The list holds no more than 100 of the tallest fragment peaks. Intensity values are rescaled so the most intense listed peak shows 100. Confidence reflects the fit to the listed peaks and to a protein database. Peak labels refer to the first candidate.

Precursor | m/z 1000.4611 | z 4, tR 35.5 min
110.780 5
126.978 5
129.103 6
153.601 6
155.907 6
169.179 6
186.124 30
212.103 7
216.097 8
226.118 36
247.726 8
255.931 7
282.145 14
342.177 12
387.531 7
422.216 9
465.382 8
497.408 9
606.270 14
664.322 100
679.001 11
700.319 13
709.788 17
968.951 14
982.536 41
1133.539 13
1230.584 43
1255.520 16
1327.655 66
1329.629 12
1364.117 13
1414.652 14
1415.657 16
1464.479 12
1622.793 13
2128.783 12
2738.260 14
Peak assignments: 606.270 is y5; 1133.539 is y10; 1230.584 is y11 +P; 1327.655 is y12 +P; 664.322 is y12 2+; 1414.652 is y13 +S; 342.177 is b3 +NVQ; 129.103 is y1-H2O; 1255.520 is b12-NH3; 186.124 is a2; 216.097 is int. SQ; 226.118 is int. QP; 282.145 is int. SPP; 1415.657 is y13 isotope
Call: NVQQDNSEAGTQPQVQTDAQQTSQSPPSPELTSEENK selected as M+1
How sure: low, 55%

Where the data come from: The sample analysed here came from Homo sapiens. Proteolysis: trypsin. How were the ions fragmented? By HCD.